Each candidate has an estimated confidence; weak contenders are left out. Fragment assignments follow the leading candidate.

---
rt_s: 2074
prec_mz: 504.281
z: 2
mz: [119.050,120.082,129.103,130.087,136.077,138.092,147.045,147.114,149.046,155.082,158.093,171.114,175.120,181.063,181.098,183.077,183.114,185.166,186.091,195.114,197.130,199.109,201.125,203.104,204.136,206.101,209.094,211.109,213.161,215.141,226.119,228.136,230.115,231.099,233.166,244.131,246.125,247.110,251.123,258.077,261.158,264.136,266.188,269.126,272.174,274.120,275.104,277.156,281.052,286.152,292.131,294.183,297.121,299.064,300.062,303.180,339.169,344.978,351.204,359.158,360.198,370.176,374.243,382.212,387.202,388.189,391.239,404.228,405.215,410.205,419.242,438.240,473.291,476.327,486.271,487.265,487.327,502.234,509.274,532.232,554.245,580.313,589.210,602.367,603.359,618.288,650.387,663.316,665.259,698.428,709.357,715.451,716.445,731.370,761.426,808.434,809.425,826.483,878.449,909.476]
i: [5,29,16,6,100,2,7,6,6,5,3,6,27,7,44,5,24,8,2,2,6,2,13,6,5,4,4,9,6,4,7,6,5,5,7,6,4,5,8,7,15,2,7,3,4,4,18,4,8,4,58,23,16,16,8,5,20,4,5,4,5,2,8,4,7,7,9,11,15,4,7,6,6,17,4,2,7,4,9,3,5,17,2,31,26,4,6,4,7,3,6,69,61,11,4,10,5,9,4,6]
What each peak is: imm(Y) 136.077, y6 715.451, b2 292.131, y5 602.367, y1 175.120, b5 603.359, b2-NH3 275.104, b3 405.215, y3 404.228, y7-NH3 826.483, b3-NH3 388.189, b3-H2O 387.202, y2 303.180, b2-H2O 274.120, b4-H2O 486.271, y2-NH3 286.152, y6-NH3 698.428, y1-NH3 158.093, a2 264.136
Plausible peptides:
- YQLVVTQR with an M+1 precursor | 85%
- another sequence or form | 15%
Elemental formula: C45H75N13O13
Calculated monoisotopic mass: 1005.5607 Da
Intensity explained: 37%
Bonds covered: 5 of 7

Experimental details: Sample organism: Homo sapiens. The digestion used trypsin. Fragmentation by HCD.